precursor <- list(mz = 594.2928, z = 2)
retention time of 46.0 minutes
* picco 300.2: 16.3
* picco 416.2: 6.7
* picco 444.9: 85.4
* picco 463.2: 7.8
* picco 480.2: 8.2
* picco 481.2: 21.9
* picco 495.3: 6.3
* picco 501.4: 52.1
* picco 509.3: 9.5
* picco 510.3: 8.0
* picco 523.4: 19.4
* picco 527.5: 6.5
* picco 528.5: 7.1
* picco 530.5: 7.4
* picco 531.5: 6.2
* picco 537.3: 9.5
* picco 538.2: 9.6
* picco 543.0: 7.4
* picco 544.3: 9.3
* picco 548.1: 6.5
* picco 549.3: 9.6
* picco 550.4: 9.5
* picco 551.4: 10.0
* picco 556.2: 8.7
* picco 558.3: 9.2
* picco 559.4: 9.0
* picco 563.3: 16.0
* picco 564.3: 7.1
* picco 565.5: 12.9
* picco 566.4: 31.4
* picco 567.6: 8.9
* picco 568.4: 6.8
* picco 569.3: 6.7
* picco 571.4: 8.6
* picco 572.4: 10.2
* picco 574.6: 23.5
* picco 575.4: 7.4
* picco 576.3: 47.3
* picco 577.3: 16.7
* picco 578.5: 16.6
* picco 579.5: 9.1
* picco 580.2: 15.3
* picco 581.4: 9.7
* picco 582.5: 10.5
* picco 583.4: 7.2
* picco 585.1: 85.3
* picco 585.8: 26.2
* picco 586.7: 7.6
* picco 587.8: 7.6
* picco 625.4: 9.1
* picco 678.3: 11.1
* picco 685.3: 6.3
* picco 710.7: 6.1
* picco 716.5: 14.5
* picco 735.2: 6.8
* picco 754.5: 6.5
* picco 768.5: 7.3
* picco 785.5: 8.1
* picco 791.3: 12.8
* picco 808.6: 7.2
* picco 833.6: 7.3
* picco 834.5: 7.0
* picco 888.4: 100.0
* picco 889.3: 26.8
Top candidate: ADLPLDFHIM(+15.99)
Confidence: near certain
Modifications: oxidation on M10 | Calculated mass: 1186.5692 Da | Precursor error: +1.5 ppm | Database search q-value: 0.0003 | Order not fixed by the main ion series: A1-D2, H8-M10
Assignments: 300.2 is b3; 416.2 is y3; 444.9 is y7 2+; 501.4 is y8 2+; 510.3 is b5; 563.3 is y4; 564.3 is y4 M+1; 585.1 is precursor-H2O 2+; 625.4 is b6; 678.3 is y5; 754.5 is b7-H2O; 791.3 is y6; 888.4 is y7; 889.3 is y7 M+1

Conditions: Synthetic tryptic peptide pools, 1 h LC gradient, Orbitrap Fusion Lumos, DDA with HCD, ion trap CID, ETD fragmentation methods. Sample conditions: run type: standard; material: synthetic tryptic peptide pool. Fragmentation: CID. Fragment m/z values are accurate only to about 0.5. Material: synthetic peptides.